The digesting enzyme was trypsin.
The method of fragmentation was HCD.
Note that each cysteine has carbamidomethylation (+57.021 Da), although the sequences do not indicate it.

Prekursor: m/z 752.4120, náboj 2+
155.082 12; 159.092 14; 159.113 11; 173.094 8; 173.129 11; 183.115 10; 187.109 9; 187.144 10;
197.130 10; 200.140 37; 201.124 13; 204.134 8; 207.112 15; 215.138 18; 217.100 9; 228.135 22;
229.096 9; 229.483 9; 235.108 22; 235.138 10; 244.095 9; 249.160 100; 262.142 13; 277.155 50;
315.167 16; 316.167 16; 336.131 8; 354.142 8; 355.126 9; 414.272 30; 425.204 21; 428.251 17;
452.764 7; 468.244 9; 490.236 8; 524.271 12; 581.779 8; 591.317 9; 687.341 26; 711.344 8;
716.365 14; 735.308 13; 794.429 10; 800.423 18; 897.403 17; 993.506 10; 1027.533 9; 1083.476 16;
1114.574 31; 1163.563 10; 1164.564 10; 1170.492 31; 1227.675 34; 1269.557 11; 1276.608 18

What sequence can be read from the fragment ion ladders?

The precursor sits at m/z 752.4120 with charge 2+, so the neutral mass is 1502.809 Da.

y-ion ladder, read starting at the C-terminus, from H2O plus a proton (19.018):
y2 262.142: +243.124 = maybe D + K, or R + S; order not shown
y3 425.204: +163.062 = Y
y4 524.271: +99.067 = V
y5 687.341: +163.070 = Y
y6 800.423: +113.082 = L/I
y8 1027.533: +227.110 = maybe L/I + N, or Q + V; order not shown
y9 1114.574: +87.041 = S
y10 1227.675: +113.101 = L/I
What remains between the final y ion and the whole peptide (MH+)? 276.14 = maybe L/I + Y; order not shown

The b ions, taken from the N-terminus, build up from a proton (1.007):
b2 277.155: +276.148 = maybe L/I + Y; order not shown
b ion 591.317: +314.162 = maybe K + W; order not shown

From b 591.317, y 1027.533 and the neutral mass: 114.03 = N
From b 591.317, y 800.423 and the neutral mass: 113.08 = L/I

These steps get as far as {276.148}LSNLLYVY{243.124}, leaving the gaps open. Leu and Ile weigh the same, so both are written L.

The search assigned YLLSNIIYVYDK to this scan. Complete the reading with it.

276.148 = YL (calculated 276.147)
243.124 = DK (calculated 243.122)
Its calculated mass is 1502.802 Da, and the precursor gives 1502.809.

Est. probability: 99%
Peak annotations: 249.160 a(2), 277.155 b(2), 1227.675 y(10), 1114.574 y(9), 687.341 y(5), 425.204 y(3), 800.423 y(6), 428.251 LLSN internal, 315.167 LSN internal, 262.142 y(2), 524.271 y(4), 1027.533 y(8), 591.317 b(5)
Further peaks fit a co-eluting peptide: FSVSGEGEGDATYGK, charge 2, m/z 752.34; its peaks: 204.134 y(2), 235.108 b(2), 468.244 y(4), 897.403 y(9), 1170.492 y(12), 1269.557 y(13)